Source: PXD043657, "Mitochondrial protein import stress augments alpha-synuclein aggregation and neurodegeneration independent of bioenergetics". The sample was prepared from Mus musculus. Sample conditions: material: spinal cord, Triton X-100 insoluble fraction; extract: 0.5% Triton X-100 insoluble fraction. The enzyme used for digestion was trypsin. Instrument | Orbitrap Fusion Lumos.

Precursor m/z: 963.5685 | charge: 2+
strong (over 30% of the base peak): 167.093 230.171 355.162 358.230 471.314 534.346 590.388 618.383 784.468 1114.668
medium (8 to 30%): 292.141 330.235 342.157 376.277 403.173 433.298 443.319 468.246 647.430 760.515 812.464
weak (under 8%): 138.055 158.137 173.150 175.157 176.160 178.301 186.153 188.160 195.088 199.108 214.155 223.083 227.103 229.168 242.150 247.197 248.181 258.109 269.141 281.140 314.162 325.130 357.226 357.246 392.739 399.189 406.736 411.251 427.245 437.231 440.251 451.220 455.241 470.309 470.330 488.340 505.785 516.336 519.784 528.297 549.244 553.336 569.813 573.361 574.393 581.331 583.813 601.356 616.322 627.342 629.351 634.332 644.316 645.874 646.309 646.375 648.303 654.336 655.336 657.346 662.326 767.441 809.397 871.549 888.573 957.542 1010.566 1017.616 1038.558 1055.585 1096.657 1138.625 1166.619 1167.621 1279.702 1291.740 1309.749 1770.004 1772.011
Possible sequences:
1) [TMT6plex]-QLFH[Carbamidomethyl]PEQLITGK[TMT6plex] - 90%
Calculated monoisotopic mass: 1925.1140 Da
Precursor mass error: +4.4 ppm
Precursor neutral mass: 1925.122 Da
Fragment assignments: [(199.108, "int. PE-CO"), (214.155, "int. QL-CO"), (227.103, "int. PE"), (230.171, "cleaved tag"), (242.150, "int. QL"), (258.109, "int. EQ"), (292.141, "int. H[Carbamidomethyl]P"), (314.162, "int. FH[Carbamidomethyl]-CO"), (330.235, "a1"), (342.157, "int. FH[Carbamidomethyl]"), (355.162, "int. PEQ"), (358.230, "b1"), (376.277, "y1"), (433.298, "y2"), (443.319, "a2"), (455.241, "int. LFH[Carbamidomethyl]"), (468.246, "int. PEQL"), (471.314, "b2"), (516.336, "y3-H2O"), (519.784, "b6++"), (534.346, "y3"), (549.244, "int. H[Carbamidomethyl]PEQ"), (581.331, "int. PEQLI"), (583.813, "b7++"), (590.388, "a3"), (601.356, "b3-NH3"), (618.383, "b3"), (645.874, "y9-H2O++"), (646.375, "y9-H2O++ M+1"), (647.430, "y4"), (760.515, "y5"), (784.468, "a4"), (812.464, "b4"), (871.549, "y6-NH3"), (888.573, "y6"), (1010.566, "a6"), (1017.616, "y7"), (1038.558, "b6"), (1096.657, "y8-H2O"), (1114.668, "y8"), (1138.625, "a7"), (1166.619, "b7"), (1167.621, "b7 M+1"), (1279.702, "b8")]